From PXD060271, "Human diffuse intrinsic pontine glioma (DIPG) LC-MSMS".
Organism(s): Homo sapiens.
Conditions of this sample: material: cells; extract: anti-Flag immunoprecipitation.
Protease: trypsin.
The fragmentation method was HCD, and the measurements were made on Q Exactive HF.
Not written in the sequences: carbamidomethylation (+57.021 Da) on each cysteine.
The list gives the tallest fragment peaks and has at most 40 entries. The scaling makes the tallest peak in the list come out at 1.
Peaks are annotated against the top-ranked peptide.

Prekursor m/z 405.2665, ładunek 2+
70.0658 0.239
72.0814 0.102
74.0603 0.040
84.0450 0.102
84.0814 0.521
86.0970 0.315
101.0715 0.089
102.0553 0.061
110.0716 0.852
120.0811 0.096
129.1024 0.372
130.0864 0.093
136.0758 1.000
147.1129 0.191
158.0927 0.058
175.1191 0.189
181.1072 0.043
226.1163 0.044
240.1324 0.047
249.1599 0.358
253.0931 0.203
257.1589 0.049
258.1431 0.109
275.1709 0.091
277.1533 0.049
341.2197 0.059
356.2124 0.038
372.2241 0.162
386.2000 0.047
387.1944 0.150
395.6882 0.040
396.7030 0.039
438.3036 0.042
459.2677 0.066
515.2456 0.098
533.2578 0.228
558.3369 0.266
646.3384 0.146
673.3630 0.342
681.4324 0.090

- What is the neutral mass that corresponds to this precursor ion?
  By the relation M = (m/z − 1.00728) × 2, M is 808.518 Da.

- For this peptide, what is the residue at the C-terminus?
  K (lysine).

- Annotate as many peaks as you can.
  147.1129 = y1; 275.1709 = y2; 372.2241 = y3; 681.4324 = y6; 341.2197 = y6²⁺; 438.3036 = b4; 129.1024 = y1-H2O; 130.0864 = y1-NH3; 257.1589 = y2-H2O; 258.1431 = y2-NH3; 70.0658 = P immonium; 72.0814 = V immonium; 84.0450 = Q-NH3 immonium; 84.0814 = K-NH3 immonium; 86.0970 = L/I immonium; 101.0715 = Q immonium

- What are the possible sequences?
  KPIVPQK
Conf.: strong, 95%

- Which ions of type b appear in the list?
  b4.